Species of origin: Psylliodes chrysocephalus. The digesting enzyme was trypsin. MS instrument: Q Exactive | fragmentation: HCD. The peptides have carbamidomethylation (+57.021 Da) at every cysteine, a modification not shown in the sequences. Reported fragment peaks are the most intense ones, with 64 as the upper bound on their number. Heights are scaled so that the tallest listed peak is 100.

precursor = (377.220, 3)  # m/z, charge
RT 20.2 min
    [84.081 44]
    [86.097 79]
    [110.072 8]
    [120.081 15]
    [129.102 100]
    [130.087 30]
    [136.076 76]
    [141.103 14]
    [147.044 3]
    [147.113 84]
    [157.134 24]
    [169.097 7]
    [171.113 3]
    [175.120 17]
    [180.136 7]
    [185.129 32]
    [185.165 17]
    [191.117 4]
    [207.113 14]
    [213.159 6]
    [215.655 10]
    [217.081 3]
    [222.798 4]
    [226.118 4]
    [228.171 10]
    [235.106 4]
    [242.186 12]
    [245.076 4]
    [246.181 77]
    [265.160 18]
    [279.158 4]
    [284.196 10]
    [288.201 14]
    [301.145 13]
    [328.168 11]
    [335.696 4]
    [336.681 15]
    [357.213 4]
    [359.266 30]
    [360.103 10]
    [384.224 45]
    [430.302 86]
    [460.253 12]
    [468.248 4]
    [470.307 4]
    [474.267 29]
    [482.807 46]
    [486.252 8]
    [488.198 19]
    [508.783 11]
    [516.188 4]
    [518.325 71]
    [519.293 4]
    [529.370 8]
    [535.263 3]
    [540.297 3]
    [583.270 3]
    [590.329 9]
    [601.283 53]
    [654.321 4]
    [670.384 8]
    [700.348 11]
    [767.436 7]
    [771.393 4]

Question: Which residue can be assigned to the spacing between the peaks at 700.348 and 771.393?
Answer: Between the peaks lies a gap of 71.045, matching alanine (A), for which the residue mass is 71.037.

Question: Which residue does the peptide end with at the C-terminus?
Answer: The residue is lysine (K).

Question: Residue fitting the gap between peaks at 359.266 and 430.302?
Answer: A gap of 71.036 fits alanine (A), residue mass 71.037.

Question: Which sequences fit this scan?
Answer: LKDEDVAIVK
Probability correct: 0.99

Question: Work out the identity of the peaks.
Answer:
imm. K-NH3	84.081
imm. L/I	86.097
y1-H2O	129.102
y1-NH3	130.087
y1	147.113
internal AI-CO	157.134
internal VA	171.113
y3++	180.136
internal AI	185.129
internal IV-CO	185.165
internal IV	213.159
y4++	215.655
internal DE-CO	217.081
y2-H2O	228.171
b2	242.186
internal DE	245.076
y2	246.181
internal VAI	284.196
b5++	301.145
b3	357.213
y3	359.266
internal DED	360.103
y4	430.302
b4-H2O	468.248
b4	486.252
internal KDED	488.198
y9++	508.783
y5	529.370
b5-H2O	583.270
b5	601.283
b6	700.348
b7	771.393

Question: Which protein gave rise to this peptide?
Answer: Protein disulfide-isomerase (PSYICH_LOCUS4166, A0A9P0CMB4), residues 411 to 420.

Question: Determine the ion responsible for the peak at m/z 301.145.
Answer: The identity of the m/z 301.145 peak is b5++: the first 5 residues (LKDED), charge 2+.

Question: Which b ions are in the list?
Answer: b2, b3, b4, b5, b6 and b7.